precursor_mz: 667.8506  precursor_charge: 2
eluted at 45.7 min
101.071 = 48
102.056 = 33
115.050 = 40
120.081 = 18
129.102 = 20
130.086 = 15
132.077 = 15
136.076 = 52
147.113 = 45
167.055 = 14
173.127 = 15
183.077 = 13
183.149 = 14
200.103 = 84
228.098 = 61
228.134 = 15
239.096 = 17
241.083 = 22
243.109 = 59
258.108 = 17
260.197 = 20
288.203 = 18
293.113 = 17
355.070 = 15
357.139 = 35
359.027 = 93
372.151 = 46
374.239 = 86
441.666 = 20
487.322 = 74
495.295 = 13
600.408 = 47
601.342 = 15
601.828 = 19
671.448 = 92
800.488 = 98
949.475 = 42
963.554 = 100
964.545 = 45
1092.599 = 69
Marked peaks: 101.071 imm. Q | 102.056 imm. E | 115.050 b1 | 129.102 y1-H2O | 130.086 y1-NH3 | 136.076 imm. Y | 147.113 y1 | 228.134 int(LN) | 243.109 b2 | 258.108 int(QE) | 260.197 y2 | 293.113 int(EY) | 372.151 b3 | 374.239 y3 | 487.322 y4 | 600.408 y5 | 601.828 y10-H2O^2 | 671.448 y6 | 800.488 y7 | 963.554 y8 | 1092.599 y9
First choice: [Carbamyl]-AQEYEALLNIK
Conf.: almost certain
Calculated monoisotopic mass: 1333.6878 Da | Mass error: -0.8 ppm | Share of listed intensity explained: 64% | Source protein: Keratin, type I cytoskeletal 18 (KRT18, P05783) | Organism: Homo sapiens | Observed mass: 1333.687 Da | Order taken from the database: none

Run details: Sampled organism(s): Homo sapiens. Experimental condition: run type: fraction series; strain: Hep3B; material: cells; health: hepatocellular carcinoma; method: Q Exactive, data-dependent LC-MS/MS; fraction: fraction 4. Which fragmentation method? HCD.